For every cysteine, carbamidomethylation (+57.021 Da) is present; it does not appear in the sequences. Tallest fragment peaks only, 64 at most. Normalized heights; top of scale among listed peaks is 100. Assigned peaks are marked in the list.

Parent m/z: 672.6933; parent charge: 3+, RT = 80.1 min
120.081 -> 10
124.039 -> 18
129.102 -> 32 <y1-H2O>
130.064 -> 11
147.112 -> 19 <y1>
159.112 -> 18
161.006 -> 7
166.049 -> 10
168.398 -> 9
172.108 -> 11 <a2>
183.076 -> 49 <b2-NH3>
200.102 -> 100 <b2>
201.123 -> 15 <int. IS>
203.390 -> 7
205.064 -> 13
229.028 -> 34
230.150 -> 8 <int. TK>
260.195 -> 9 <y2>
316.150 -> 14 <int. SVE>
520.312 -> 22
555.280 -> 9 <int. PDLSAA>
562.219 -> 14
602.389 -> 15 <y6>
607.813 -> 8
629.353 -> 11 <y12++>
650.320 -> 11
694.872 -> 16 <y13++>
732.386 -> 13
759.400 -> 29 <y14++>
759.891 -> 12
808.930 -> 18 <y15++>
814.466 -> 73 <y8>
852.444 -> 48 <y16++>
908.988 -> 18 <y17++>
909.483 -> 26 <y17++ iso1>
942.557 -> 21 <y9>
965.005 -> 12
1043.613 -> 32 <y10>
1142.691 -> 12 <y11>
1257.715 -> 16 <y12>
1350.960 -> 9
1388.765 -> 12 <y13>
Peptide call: AQISVEMDVTKPDLSAALK, confident
PTMs: none
Calculated mass: 2015.0609 Da
Precursor error: -1.4 ppm
Bonds covered: 13 of 18
Protein match: Neurofilament light polypeptide (NEFL, P07196)
Location: 241-259
Species: Homo sapiens
Order taken from the database: A1-Q2, P12-D13, L14-A17

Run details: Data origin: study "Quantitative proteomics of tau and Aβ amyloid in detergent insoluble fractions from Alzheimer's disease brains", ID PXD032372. Sample origin: Homo sapiens. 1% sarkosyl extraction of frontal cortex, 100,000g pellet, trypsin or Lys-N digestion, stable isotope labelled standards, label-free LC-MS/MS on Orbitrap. Experimental condition: material: frontal cortex; clinical group: Alzheimer's disease. The enzyme used for digestion was trypsin. Data were collected with HCD fragmentation on Orbitrap Eclipse.